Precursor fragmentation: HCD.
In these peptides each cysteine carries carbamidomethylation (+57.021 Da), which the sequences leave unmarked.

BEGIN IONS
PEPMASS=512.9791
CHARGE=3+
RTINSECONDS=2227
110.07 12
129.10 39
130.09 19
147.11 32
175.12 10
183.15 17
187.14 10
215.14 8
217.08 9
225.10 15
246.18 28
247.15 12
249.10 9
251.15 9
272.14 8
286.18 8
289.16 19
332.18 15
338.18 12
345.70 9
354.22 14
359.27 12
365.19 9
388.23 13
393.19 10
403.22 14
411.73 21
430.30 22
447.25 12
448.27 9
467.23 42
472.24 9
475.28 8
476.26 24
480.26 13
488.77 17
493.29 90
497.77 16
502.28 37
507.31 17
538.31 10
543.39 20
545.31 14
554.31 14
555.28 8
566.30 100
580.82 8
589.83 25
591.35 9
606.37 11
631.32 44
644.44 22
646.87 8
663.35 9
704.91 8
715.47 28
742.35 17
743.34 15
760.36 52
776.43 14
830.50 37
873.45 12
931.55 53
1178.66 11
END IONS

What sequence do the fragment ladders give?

The precursor has m/z 512.9791 and charge 3+, which gives a neutral mass of 1535.915 Da.

Reading from the C-terminal end, the y series starts at water plus a proton (19.018):
y1 147.11: +128.09 = K
y2 246.18: +99.07 = V
y3 359.27: +113.09 = L/I
y4 430.30: +71.03 = A
y5 543.39: +113.09 = L/I
y6 644.44: +101.05 = T
y7 715.47: +71.03 = A
y8 830.50: +115.03 = D
y9 931.55: +101.05 = T
Gap from the last y ion to MH+: 605.37 = an unread stretch

From the N-terminus, the b series, with one proton (1.007) as its origin:
b(n) 493.29: +492.28 = an unread stretch
b(n) 606.37: +113.08 = L/I
b(n) 1178.66: +572.29 = an unread stretch
From the end of the b ladder to the whole peptide (MH+, less water): 340.25 = an unread stretch

The steps fix [gap 492.28]LTDATLALVK, where a mass stands for residues that they leave open. L = Leu or Ile.

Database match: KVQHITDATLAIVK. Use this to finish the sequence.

492.28: KVQH, 492.281 by calculation
Whole peptide: calculated 1535.904 Da, measured 1535.915.

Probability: 99%
Matched peaks:
immonium H: 110.07
y1-H2O: 129.10
y1-NH3: 130.09
y1: 147.11
int. IT-CO: 187.14
int. IT: 215.14
int. TD: 217.08
y2: 246.18
b4++: 247.15
int. HI: 251.15
int. ATL: 286.18
b6-NH3++: 345.70
b6++: 354.22
y3: 359.27
int. VQH: 365.19
b7-NH3++: 403.22
b7++: 411.73
y4: 430.30
b8++: 447.25
int. HITD: 467.23
b4-H2O: 475.28
b4-NH3: 476.26
int. QHIT: 480.26
b9-H2O++: 488.77
b4: 493.29
b9++: 497.77
y5: 543.39
b10-H2O++: 545.31
b10++: 554.31
b11-H2O++: 580.82
b11++: 589.83
y11++: 591.35
b5: 606.37
y6: 644.44
y13++: 704.91
y7: 715.47
y8: 830.50
y9: 931.55
b11: 1178.66